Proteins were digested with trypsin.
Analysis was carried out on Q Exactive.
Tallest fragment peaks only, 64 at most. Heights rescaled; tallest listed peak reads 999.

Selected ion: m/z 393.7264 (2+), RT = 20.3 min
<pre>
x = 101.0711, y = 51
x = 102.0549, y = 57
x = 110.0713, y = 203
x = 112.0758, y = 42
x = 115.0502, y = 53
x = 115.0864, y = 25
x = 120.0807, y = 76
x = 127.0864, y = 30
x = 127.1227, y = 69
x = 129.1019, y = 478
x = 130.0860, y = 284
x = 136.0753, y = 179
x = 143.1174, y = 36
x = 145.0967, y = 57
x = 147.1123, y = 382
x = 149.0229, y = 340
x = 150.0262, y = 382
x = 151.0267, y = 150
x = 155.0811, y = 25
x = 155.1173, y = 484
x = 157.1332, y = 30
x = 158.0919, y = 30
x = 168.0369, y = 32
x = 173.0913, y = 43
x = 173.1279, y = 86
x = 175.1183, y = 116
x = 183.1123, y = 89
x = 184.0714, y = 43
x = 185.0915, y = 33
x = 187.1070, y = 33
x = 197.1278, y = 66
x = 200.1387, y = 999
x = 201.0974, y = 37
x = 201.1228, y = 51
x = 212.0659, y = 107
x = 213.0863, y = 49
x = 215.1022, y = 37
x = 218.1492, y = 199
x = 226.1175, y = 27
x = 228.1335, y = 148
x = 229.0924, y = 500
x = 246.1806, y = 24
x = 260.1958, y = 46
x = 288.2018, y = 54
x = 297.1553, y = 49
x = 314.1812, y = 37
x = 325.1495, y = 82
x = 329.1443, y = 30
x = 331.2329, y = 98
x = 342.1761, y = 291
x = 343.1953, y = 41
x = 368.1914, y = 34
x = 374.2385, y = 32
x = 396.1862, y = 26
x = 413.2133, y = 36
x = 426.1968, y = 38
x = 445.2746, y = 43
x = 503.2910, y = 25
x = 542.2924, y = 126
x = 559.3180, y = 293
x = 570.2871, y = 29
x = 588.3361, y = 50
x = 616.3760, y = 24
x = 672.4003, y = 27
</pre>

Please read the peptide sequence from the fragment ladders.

The 2+ precursor ion, m/z 393.7264, has neutral mass 785.438 Da.

y-ion series, C-terminus onward, starting at 19.018 (water plus a proton):
y1 147.1123: +128.0945 = K
y3 374.2385: +227.1262 = tentatively A + R, or L/I + N, or Q + V, order unknown
y4 445.2746: +71.0361 = A
y5 559.3180: +114.0434 = N
y6 672.4003: +113.0823 = L/I
From the last y ion to the intact peptide (MH+): 114.05 = N

b series, N-terminal end first, starting from the mass of a proton (1.007):
b2 228.1335: +227.1262 = tentatively A + R, or L/I + N, or Q + V, order unknown
b3 342.1761: +114.0426 = N
b4 413.2133: +71.0372 = A
MH+ minus water minus the last b ion: 355.22 = a gap (residues unknown)

Putting the steps together: NLNA[227.1262]K. This is not a full sequence. L stands for leucine or isoleucine, which have the same mass.

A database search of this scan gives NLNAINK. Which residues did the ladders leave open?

227.1262: IN, 227.127 by calculation
Whole peptide: calculated 785.440 Da, measured 785.438.

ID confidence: very likely
Assignments: 147.1123 y1, 374.2385 y3, 445.2746 y4, 559.3180 y5, 672.4003 y6, 228.1335 b2, 342.1761 b3, 413.2133 b4, 129.1019 y1-H2O, 130.0860 y1-NH3, 542.2924 y5-NH3, 325.1495 b3-NH3, 396.1862 b4-NH3, 200.1387 a2, 314.1812 a3